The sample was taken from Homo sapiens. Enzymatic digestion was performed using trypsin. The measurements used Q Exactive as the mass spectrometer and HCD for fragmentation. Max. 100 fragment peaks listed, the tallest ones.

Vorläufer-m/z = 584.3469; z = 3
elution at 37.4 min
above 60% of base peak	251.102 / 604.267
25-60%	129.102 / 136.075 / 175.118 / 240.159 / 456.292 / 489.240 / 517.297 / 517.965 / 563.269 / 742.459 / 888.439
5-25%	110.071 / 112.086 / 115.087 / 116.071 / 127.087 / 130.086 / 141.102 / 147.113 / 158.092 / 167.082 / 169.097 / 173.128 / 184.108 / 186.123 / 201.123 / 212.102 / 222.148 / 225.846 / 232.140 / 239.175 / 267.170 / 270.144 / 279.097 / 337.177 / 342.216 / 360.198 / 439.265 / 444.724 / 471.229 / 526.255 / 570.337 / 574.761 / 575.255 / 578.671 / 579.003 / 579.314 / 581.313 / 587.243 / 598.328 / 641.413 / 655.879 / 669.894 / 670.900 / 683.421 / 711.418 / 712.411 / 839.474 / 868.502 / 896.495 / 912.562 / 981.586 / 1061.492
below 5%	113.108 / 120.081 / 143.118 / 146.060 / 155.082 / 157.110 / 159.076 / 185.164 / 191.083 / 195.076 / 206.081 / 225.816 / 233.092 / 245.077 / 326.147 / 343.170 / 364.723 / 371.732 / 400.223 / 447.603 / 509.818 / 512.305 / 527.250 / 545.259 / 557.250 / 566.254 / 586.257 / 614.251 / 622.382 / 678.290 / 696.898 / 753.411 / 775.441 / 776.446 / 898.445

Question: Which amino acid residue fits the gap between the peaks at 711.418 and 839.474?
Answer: The residue matching the gap of 128.056 is glutamine (Q), residue mass 128.059.

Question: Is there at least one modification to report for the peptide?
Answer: Yes. Present: carbamidomethylation on K11.

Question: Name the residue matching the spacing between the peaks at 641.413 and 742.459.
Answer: The difference is 101.046, which corresponds to threonine (T), residue mass 101.048.

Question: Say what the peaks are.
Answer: imm R-NH3 at 112.086, y1-H2O at 157.110, y1-NH3 at 158.092, y1 at 175.118, a2 at 185.164, y3-NH3 at 342.216, y6²⁺ at 371.732, y4-NH3 at 439.265, y4 at 456.292, y9-NH3²⁺ at 512.305, a5 at 570.337, precursor-NH3³⁺ at 578.671, precursor-NH3³⁺+i at 579.003, b5-NH3 at 581.313, b5 at 598.328, y5 at 641.413, a6 at 683.421, b12²⁺ at 696.898, b6 at 711.418, y6 at 742.459, b7 at 839.474, a8 at 868.502, b8 at 896.495, y8 at 912.562

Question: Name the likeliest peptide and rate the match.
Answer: VLRDNIQGITK(cam)PAIR
How sure: 90%
Alternatives: none

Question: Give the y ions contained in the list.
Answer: y1, y4, y5, y6 and y8.

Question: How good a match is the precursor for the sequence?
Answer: The theoretical value, m/z 584.3477, yields a relative error of -1.4 ppm.

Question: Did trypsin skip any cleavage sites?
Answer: Number missed: 1, directly after R3.

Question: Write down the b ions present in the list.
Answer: b5, b6, b7, b8 and b12.